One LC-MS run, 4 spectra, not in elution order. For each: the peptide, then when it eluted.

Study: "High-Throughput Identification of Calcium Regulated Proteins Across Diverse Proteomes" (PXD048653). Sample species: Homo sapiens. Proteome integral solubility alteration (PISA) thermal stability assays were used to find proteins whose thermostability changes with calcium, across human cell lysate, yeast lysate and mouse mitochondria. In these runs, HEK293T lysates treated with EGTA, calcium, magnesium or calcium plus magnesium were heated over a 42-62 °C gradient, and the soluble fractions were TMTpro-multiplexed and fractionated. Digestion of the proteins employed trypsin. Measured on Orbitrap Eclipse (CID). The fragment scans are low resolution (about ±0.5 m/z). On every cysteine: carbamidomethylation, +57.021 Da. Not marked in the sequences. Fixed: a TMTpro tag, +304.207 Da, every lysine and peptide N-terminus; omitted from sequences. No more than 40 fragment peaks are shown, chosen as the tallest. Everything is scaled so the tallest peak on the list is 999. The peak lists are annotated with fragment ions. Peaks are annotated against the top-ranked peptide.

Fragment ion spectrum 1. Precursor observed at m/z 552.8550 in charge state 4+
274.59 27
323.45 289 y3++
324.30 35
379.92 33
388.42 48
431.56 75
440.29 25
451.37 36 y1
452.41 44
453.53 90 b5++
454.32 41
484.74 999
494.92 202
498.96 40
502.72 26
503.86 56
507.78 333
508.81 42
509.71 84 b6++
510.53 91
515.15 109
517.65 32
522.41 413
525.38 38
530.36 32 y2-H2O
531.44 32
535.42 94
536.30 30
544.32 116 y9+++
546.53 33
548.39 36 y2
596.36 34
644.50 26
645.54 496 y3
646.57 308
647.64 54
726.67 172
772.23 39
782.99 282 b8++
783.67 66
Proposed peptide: ICLDVLKLPPK
Est. probability: 0.98
Recorded at 140.6 min

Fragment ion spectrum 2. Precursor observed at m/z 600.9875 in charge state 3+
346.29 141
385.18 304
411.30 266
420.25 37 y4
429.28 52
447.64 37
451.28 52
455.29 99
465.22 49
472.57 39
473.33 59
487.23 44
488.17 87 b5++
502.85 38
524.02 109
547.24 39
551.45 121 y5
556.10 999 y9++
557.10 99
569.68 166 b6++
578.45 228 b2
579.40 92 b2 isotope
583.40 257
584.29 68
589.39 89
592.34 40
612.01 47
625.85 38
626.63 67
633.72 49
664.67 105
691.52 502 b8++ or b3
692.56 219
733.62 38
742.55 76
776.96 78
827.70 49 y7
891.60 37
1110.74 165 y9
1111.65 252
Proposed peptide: CIIPWYIMTSGR
Est. probability: 0.99
Recorded at 160.7 min

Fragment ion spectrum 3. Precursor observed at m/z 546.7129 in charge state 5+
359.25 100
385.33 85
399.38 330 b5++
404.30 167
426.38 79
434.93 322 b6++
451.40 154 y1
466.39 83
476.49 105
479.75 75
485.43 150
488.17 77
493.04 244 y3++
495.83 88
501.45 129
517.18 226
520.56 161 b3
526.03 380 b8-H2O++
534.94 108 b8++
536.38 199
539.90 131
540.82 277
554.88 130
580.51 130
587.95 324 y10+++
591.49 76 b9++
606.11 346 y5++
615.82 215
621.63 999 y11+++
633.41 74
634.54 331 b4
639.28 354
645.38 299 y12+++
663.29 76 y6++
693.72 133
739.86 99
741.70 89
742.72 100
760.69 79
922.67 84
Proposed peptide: ASGNYATVISHNPETKK
Est. probability: 0.99
Recorded at 44.3 min

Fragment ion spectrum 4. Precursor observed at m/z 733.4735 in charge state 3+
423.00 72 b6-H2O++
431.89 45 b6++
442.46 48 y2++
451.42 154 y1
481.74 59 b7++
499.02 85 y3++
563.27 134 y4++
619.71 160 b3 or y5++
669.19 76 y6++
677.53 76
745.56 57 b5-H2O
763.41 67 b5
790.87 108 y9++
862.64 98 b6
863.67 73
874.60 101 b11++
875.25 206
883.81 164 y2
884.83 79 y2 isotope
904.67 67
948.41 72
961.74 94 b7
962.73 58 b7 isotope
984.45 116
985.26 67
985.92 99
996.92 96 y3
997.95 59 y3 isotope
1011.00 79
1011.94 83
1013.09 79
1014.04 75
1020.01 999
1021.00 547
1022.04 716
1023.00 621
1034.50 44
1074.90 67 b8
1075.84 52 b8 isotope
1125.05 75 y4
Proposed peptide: SNLGSVVLQLKK
Est. probability: 0.99
Recorded at 109.0 min